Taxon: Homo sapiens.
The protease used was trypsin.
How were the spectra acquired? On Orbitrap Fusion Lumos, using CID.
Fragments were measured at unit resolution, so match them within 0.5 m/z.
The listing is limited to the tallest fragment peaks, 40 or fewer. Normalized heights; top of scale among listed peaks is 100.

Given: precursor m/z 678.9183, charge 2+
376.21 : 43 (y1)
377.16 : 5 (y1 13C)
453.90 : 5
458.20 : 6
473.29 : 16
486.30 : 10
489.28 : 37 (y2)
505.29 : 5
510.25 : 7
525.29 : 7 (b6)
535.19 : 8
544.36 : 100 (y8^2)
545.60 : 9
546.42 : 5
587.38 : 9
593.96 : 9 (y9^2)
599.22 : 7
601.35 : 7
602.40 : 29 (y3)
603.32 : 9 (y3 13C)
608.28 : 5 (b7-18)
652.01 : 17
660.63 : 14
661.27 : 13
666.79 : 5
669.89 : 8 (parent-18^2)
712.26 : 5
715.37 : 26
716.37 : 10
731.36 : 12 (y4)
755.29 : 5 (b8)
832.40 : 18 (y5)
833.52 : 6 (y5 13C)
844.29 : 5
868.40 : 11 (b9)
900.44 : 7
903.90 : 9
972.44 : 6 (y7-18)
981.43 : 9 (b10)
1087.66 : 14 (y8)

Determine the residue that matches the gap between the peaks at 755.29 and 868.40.
The gap amounts to 113.11; the matching residue is leucine or isoleucine (L/I) at residue mass 113.08.

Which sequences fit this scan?
  IGVPSATEIIK[+229.1629], confident

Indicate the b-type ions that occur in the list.
b6, b8, b9 and b10.